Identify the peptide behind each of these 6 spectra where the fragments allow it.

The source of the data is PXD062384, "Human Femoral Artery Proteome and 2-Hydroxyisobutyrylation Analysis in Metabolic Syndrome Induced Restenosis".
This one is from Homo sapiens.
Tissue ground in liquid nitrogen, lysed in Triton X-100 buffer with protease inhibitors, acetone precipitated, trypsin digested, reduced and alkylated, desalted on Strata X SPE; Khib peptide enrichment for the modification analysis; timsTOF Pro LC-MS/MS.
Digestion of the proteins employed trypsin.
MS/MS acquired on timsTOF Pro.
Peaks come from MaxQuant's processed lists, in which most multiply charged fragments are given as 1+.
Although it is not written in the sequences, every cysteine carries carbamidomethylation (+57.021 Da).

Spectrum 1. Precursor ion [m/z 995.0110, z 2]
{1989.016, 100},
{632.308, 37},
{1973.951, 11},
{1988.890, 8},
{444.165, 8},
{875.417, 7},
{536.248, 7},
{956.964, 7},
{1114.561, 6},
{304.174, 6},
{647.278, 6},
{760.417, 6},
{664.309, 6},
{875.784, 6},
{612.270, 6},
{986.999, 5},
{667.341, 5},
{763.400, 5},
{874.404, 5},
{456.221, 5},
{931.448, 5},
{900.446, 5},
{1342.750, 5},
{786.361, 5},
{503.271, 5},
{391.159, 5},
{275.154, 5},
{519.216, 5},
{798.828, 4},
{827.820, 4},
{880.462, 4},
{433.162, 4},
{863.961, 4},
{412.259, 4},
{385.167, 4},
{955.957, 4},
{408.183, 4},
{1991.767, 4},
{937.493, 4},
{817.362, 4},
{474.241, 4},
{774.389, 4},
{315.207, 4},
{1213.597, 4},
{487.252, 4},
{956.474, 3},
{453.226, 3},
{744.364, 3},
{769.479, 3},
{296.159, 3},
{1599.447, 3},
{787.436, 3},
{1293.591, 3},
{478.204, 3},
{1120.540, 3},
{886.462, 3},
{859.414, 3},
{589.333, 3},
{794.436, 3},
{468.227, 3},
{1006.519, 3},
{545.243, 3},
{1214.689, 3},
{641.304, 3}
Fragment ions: b3 391.159; b4 519.216; y5 632.308; b5 647.278; y6 760.417; y14++ 863.961; b7 874.404; y15++ 937.493; y10 1214.689; y11 1342.750; p 1989.016
Candidate: DFQQQQVLELKPMEQK - 99%

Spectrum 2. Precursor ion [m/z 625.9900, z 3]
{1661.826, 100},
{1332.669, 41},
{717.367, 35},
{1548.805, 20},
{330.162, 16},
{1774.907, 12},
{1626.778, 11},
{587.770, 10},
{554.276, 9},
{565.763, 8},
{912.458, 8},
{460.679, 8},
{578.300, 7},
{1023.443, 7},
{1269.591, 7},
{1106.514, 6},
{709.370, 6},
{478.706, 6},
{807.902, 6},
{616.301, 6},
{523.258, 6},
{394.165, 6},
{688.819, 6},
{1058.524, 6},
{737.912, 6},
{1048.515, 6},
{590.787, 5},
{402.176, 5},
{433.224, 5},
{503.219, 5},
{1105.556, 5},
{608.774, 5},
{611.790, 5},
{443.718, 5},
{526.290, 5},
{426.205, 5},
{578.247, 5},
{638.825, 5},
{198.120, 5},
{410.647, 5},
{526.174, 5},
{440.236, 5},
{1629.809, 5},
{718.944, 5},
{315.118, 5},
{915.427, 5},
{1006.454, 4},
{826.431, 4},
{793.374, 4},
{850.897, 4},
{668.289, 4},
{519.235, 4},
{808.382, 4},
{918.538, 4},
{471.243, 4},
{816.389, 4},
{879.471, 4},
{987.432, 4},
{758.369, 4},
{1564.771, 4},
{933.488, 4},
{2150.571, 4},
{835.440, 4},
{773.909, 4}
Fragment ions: b3 330.162; b5-H2O 526.290; y6 717.367; y15++ 773.909; y9 1048.515; y10 1105.556; y13 1332.669; y16 1661.826; y17 1774.907
Candidate: TLDLTGAVGHHGDNLVEK - 90%

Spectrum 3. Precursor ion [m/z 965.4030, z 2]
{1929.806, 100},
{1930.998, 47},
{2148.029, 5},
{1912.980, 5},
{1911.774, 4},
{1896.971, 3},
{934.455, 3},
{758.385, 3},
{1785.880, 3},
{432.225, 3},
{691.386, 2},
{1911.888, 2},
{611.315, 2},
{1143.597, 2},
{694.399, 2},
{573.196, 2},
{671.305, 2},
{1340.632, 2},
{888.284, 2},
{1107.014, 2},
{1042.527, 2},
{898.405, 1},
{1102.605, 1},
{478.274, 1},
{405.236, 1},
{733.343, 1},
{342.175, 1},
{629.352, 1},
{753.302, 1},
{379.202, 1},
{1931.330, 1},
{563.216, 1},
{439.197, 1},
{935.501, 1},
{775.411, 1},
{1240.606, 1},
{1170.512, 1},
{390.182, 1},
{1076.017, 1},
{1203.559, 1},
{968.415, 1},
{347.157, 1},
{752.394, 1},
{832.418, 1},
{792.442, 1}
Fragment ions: b5-H2O 573.196; y5 611.315; y6 758.385; b7 888.284; y8 1042.527; p 1929.806
Candidate: CTDDVHCHFFTYATR - 60%

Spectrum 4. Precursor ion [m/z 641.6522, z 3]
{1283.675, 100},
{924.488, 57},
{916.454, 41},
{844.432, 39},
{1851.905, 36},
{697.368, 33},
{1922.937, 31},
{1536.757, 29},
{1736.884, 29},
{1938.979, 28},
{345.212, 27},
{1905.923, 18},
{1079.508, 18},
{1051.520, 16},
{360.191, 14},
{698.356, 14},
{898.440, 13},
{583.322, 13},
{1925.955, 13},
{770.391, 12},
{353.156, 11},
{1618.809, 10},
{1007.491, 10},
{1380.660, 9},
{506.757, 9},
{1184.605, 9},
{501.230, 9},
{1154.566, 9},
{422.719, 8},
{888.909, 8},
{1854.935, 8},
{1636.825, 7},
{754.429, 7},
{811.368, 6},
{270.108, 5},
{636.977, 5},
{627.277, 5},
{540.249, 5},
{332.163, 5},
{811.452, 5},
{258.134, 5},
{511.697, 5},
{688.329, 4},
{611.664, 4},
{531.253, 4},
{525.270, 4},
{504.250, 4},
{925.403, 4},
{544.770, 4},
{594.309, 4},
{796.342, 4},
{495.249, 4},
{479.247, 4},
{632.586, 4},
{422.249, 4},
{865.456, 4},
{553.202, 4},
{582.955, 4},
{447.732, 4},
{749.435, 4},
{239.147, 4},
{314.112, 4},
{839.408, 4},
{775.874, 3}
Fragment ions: b3-H2O 270.108; b9++ 422.719; b6-H2O 540.249; b7-H2O 627.277; b9 844.432; b16++ 888.909; y14-NH3 1618.809; y16 1851.905; p 1922.937
Candidate: AESAQASAKM[Oxidation]LQEMQRK - 35%; or AESAQASAKMLQEM[Oxidation]QRK - 25%

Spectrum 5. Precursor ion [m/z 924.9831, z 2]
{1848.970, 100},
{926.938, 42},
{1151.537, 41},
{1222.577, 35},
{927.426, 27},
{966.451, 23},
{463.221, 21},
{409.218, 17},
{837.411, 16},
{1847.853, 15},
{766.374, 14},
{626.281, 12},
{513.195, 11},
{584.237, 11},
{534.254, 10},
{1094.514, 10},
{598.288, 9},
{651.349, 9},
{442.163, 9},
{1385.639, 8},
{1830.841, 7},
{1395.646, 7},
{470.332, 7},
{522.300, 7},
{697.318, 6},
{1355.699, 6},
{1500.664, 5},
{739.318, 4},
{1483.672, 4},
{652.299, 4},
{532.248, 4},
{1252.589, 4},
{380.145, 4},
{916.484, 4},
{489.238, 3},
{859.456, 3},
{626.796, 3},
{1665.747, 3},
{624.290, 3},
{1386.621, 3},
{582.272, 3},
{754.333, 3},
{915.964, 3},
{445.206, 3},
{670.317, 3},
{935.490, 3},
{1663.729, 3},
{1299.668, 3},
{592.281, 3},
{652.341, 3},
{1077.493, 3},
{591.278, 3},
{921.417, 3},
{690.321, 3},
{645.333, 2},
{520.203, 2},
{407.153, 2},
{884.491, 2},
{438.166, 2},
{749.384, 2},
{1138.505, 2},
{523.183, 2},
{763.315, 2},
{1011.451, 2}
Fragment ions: y4 470.332; b7 624.290; b14++ 690.321; b8 739.318; p 1848.970
Candidate: HGAGVAMDGQDVQLPLLK - 60%

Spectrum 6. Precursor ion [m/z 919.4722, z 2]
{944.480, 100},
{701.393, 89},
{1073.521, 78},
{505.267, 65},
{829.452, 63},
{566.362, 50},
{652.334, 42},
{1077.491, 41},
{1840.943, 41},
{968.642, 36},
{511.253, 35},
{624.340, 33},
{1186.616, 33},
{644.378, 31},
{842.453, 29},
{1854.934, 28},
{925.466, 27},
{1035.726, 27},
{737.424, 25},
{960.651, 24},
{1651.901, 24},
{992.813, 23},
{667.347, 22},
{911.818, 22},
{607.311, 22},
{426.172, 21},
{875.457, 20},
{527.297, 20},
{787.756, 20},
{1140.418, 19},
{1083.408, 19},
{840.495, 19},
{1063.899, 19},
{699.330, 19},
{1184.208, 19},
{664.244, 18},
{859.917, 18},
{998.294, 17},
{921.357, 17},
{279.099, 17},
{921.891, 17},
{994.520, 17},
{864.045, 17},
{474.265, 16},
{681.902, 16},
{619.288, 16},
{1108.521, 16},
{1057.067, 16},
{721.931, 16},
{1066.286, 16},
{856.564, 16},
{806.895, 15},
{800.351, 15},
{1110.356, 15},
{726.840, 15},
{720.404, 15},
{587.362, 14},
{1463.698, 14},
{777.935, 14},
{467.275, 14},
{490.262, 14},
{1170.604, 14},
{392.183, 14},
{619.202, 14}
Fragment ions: internal IYD 392.183; y4 474.265; b4 505.267; a5 624.340; y6 644.378; b5 652.334; y12++ 667.347; y7 701.393; y8 829.452; y9 944.480; y10 1073.521; y11 1186.616
Candidate: LIYDFIEDQGGLEAVR - 99%